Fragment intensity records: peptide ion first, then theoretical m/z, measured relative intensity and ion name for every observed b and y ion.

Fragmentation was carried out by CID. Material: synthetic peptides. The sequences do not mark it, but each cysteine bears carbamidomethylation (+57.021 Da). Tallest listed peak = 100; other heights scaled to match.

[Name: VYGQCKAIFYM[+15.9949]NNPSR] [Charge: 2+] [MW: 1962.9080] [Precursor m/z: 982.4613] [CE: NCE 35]
mass	Rel. Int. %	annotation
320.160	1	b3
359.204	8	y3
448.219	3	b4
473.247	10	y4
534.271	1	b9 2+
587.290	13	y5
608.250	4	b5
614.793	4	y10 2+
615.802	4	b10 2+
678.840	2	y11 2+
689.320	3	b11 2+
734.325	19	y6
736.345	21	b6
758.855	10	y12 2+
807.382	35	b7
822.885	3	y13 2+
851.395	47	y14 2+
897.388	43	y7
920.466	77	b8
932.927	19	y15 2+
1044.457	100	y8
1067.534	32	b9
1157.541	66	y9
1228.578	65	y10
1230.598	18	b10
1356.673	23	y11
1377.633	1	b11
1491.676	4	b12
1516.703	14	y12
1605.719	9	b13
1701.784	3	y14
1702.772	2	b14
1789.804	4	b15

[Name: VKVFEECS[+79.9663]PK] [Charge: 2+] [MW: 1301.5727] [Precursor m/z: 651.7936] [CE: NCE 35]
mass	Rel. Int. %	annotation
228.171	8	b2
244.166	4	y2
327.239	7	b3
411.164	2	y3
415.144	1	y6 2+
474.307	4	b4
571.195	4	y4
602.259	100	y9 2+
603.350	23	b5
700.237	5	y5
732.393	4	b6
829.280	6	y6
892.423	2	b7
976.348	24	y7
1059.422	2	b8
1075.417	32	y8
1156.474	1	b9

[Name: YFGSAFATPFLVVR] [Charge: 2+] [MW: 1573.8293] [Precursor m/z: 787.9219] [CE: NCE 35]
mass	Rel. Int. %	annotation
274.187	7	y2
311.139	8	b2
368.160	5	b3
373.256	6	y3
416.258	1	y7 2+
455.193	5	b4
486.340	3	y4
525.311	1	y9 2+
526.230	15	b5
632.856	2	y12 2+
633.408	3	y5
673.298	20	b6
706.390	5	y13 2+
730.461	95	y6
744.335	23	b7
831.509	87	y7
845.383	17	b8
902.546	90	y8
942.436	1	b9
1049.614	100	y9
1120.651	26	y10
1202.588	4	b11
1207.683	6	y11
1264.705	23	y12
1301.656	5	b12
1400.725	3	b13

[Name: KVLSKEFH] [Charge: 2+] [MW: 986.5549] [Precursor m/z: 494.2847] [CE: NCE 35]
mass	Rel. Int. %	annotation
156.077	17	y1
228.171	6	b2
303.145	32	y2
324.161	5	y5 2+
341.255	8	b3
380.703	6	y6 2+
416.750	6	b7 2+
428.287	7	b4
430.237	45	y7 2+
432.188	8	y3
556.382	8	b5
560.283	6	y4
647.315	33	y5
685.424	17	b6
760.399	100	y6
832.493	26	b7
859.467	49	y7

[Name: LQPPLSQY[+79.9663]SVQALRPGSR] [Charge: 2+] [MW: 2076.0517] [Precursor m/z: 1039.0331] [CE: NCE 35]
mass	Rel. Int. %	annotation
416.225	3	y4
572.326	2	y5
756.448	2	y7
764.430	1	b7
821.409	3	y14 2+
869.935	27	y15 2+
884.506	1	y8
918.462	100	y16 2+
1070.607	1	y10
1313.636	1	y11
1505.740	1	b13
1528.727	1	y13
1661.841	3	b14
1738.864	1	y15
1835.916	1	y16

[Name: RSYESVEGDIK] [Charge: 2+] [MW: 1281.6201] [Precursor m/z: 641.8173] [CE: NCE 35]
mass	Rel. Int. %	annotation
244.140	1	b2
260.197	26	y2
361.677	1	b6 2+
432.245	10	y4
454.709	1	b8 2+
512.223	3	b9 2+
520.251	2	y9 2+
536.246	7	b4
561.288	3	y5
563.767	2	y10 2+
623.278	22	b5
660.356	2	y6
722.347	9	b6
747.388	5	y7
851.389	17	b7
908.411	2	b8
1023.438	100	b9
1039.494	1	y9
1126.526	2	y10
1136.522	19	b10

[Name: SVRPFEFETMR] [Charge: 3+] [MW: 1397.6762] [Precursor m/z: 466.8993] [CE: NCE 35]
mass	Rel. Int. %	annotation
175.119	7	y1
187.108	8	b2
204.107	1	y3 2+
268.628	3	y4 2+
294.169	4	b5 2+
306.159	12	y2
342.163	80	y5 2+
343.209	13	b3
358.690	95	b6 2+
407.207	79	y3
432.224	100	b7 2+
496.745	62	b8 2+
528.745	8	y8 2+
536.250	66	y4
547.269	16	b9 2+
587.330	21	b5
606.795	50	y9 2+
612.790	2	b10 2+
656.329	2	y10 2+
683.318	47	y5
716.373	77	b6
812.361	1	y6
863.441	10	b7
992.484	2	b8

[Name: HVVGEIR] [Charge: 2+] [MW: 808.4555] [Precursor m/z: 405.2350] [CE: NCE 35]
mass	Rel. Int. %	annotation
175.119	2	y1
237.135	44	b2
288.203	42	y2
318.179	7	b6 2+
336.203	5	b3
474.267	13	y4
522.267	29	b5
573.336	100	y5
635.351	2	b6
672.404	20	y6

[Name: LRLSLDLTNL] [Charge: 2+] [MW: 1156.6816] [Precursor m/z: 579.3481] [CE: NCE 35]
mass	Rel. Int. %	annotation
246.145	32	y2
270.192	11	b2
347.193	29	y3
383.277	6	b3
406.255	11	b7 2+
456.779	27	b8 2+
460.277	15	y4
470.309	20	b4
513.801	67	b9 2+
522.806	27	y9 2+
583.393	6	b5
688.388	12	y6
698.420	30	b6
775.420	23	y7
811.504	73	b7
888.504	15	y8
912.551	100	b8
1026.594	17	b9
1044.605	2	y9

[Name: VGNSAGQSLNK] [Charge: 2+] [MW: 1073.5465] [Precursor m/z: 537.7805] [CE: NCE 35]
mass	Rel. Int. %	annotation
157.097	1	b2
261.156	12	y2
271.140	8	b3
295.169	3	y5 2+
358.172	12	b4
359.198	2	y7 2+
374.240	5	y3
402.714	2	y8 2+
429.209	18	b5
459.736	21	y9 2+
461.272	26	y4
486.231	2	b6
488.246	7	y10 2+
589.330	8	y5
614.289	4	b7
646.352	100	y6
701.321	2	b8
717.389	49	y7
804.421	24	y8
814.405	6	b9
918.464	8	y9
928.448	8	b10
975.485	9	y10

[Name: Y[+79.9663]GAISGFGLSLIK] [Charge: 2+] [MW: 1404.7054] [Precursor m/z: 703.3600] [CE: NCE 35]
mass	Rel. Int. %	annotation
260.197	4	y2
301.058	14	b2
372.096	31	b3
373.281	6	y3
460.313	19	y4
461.274	3	y9 2+
485.180	12	b4
517.816	6	y10 2+
553.334	3	y11 2+
572.212	8	b5
573.397	8	y5
581.845	4	y12 2+
629.233	4	b6
630.419	26	y6
776.302	11	b7
777.487	10	y7
833.323	3	b8
834.508	37	y8
921.540	100	y9
946.407	14	b9
1033.439	4	b10
1034.625	26	y10
1105.662	2	y11
1146.523	5	b11
1162.683	1	y12
1259.607	15	b12

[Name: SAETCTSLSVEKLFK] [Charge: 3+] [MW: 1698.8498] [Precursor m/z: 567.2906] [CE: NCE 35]
mass	Rel. Int. %	annotation
288.119	2	b3
389.167	1	b4
482.297	2	y8 2+
525.813	2	y9 2+
535.360	1	y4
549.197	3	b5
576.337	4	y10 2+
647.303	1	b12 2+
656.352	10	y11 2+
706.876	38	y12 2+
763.471	5	y6
771.398	100	y13 2+
806.916	4	y14 2+

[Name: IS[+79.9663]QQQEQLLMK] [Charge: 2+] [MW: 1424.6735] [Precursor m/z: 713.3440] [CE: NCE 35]
mass	Rel. Int. %	annotation
278.153	56	y2
281.090	8	b2
381.215	8	y6 2+
391.237	67	y3
409.148	5	b3
445.244	5	y7 2+
504.321	63	y4
509.273	18	y8 2+
537.207	18	b4
573.303	32	y9 2+
632.380	62	y5
656.802	100	y10 2+
761.423	75	y6
794.308	4	b6
889.481	68	y7
922.367	9	b7
1017.540	44	y8
1035.451	14	b8
1145.598	12	y9
1148.535	9	b9
1279.575	17	b10
1312.597	3	y10